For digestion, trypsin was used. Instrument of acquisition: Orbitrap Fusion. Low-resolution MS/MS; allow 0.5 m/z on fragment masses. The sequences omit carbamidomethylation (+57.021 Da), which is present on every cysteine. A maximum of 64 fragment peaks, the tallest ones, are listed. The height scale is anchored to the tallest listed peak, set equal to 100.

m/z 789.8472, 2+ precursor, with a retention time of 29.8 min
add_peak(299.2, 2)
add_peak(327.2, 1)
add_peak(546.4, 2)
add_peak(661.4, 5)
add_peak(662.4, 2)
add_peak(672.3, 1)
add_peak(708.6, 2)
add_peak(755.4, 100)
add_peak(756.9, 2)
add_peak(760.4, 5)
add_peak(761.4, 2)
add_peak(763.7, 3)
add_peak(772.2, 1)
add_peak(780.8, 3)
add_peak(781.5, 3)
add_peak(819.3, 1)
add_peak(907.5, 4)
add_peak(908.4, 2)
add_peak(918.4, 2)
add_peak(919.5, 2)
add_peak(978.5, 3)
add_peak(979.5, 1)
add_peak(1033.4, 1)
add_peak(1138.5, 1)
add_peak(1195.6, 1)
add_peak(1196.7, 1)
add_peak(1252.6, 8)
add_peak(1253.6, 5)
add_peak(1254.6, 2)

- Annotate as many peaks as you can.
  * 661.4 = y5
* 760.4 = y6 +V
* 907.5 = y7 +F
* 978.5 = y8 +A
* 1252.6 = y11 +GGC
* 327.2 = b2 +YY
* 672.3 = b6
* 819.3 = b7 +F
* 918.4 = b8 +V
* 1033.4 = b9 +D
* 299.2 = a2
* 780.8 = precursor-H2O++
* 662.4 = y5 13C
* 761.4 = y6 13C
* 908.4 = y7 13C
* 979.5 = y8 13C
* 1253.6 = y11 13C

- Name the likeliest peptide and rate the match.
  YYGGCAFVDEIER [99%]

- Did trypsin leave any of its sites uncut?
  No missed cleavages.